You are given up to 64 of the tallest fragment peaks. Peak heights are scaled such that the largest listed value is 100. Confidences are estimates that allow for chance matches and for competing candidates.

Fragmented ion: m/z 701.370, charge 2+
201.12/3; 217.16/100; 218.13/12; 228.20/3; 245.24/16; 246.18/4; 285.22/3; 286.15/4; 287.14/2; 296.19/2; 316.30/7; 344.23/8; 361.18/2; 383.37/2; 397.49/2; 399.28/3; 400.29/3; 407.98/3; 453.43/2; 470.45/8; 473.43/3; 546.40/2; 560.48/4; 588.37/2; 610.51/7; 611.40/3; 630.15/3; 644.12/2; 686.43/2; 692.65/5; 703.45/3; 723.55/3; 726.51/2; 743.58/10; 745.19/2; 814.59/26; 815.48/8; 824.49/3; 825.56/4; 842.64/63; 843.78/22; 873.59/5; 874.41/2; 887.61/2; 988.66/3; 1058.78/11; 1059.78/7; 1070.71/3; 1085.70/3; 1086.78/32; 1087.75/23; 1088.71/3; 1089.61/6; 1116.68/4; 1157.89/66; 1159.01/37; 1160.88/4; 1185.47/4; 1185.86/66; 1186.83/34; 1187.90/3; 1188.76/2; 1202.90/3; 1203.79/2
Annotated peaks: y(2) +PT 217.16; y(3) +V 316.30; y(5) +PF 560.48; b(3) +RLE 399.28; b(6) +TEG 686.43; b(7) +G 743.58; b(8) +V 842.64; b(10) +PF 1086.78; b(11) +V 1185.86; b(7)-NH3 726.51; b(8)-H2O 824.49; b(8)-NH3 825.56; a(8) 814.59; a(10) 1058.78; b(8) M+1 843.78; b(10) M+1 1087.75; b(11) M+1 1186.83
Best match: RLETEGGVPFVPT [0.99]
Mods: none
Formula: C63H100N16O20
Calculated mass: 1400.7300 Da
Matched intensity: 59%
Cleavages seen: 6 of 12
Observed mass: 1400.725 Da

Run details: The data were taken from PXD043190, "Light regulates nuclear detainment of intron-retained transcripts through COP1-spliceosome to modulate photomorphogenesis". organism=Arabidopsis thaliana. Conditions of this sample: genotype: DCS4 overexpression (Flag tag); treatment: immunoprecipitation bait DCS4 (Flag tag). Peptides were generated by digestion with trypsin. Fragmentation was carried out by HCD, with Orbitrap Fusion as the instrument. The fragment scans are low resolution (about ±0.5 m/z).